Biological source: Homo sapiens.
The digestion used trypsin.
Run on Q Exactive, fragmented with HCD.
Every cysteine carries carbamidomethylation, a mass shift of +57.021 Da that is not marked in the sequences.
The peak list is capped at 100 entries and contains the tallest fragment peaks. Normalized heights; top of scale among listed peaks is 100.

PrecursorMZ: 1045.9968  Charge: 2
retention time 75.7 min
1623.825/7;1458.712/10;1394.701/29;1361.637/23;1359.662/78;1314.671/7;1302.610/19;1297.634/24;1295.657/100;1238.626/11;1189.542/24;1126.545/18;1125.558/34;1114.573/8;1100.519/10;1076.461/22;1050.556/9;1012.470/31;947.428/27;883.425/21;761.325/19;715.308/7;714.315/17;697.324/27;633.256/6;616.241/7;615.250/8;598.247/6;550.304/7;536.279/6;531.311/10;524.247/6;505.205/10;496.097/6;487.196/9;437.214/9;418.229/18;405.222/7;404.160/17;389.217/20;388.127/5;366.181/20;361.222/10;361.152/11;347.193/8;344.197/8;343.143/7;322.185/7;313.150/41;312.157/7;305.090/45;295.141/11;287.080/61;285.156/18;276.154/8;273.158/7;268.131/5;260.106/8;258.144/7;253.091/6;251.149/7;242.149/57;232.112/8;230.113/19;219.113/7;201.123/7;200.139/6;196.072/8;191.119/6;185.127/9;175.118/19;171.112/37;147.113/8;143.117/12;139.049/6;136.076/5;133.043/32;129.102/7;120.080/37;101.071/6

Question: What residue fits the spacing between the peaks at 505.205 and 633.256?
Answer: With a residue mass of 128.059, glutamine (Q) matches the gap of 128.051.

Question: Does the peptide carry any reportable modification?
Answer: The answer is yes: oxidation on M16.

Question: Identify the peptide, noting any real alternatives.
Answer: GSCVTQVGLLESVYEM(ox)FR
Match probability: 99%

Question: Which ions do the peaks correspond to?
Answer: y1 175.118 | y2 322.185 | y5 761.325 | y7 947.428 | y8 1076.461 | y9 1189.542 | y10 1302.610 | y11 1359.662 | y12 1458.712 | b3 305.090 | b4 404.160 | b5 505.205 | b6 633.256 | y3-CH4SO 405.222 | y5-CH4SO 697.324 | y7-CH4SO 883.425 | y8-CH4SO 1012.470 | y9-CH4SO 1125.558 | y10-CH4SO 1238.626 | y11-CH4SO 1295.657 | y14-CH4SO 1623.825 | b3-H2O 287.080 | b5-H2O 487.196 | b6-H2O 615.250 | b6-NH3 616.241 | b7-H2O 714.315 | b7-NH3 715.308 | b11-H2O 1126.545 | int QVG 285.156 | int CVT-H2O 343.143 | int CVT 361.152 | imm(Q) 101.071 | imm(F) 120.080 | imm(C(cam)) 133.043 | imm(Y) 136.076

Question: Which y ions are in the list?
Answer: y1, y2, y5, y7, y8, y9, y10, y11 and y12.

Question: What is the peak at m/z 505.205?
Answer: At m/z 505.205: b5, corresponding to the first 5 residues (GSCVT), charge 1+.

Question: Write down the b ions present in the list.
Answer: b3, b4, b5 and b6.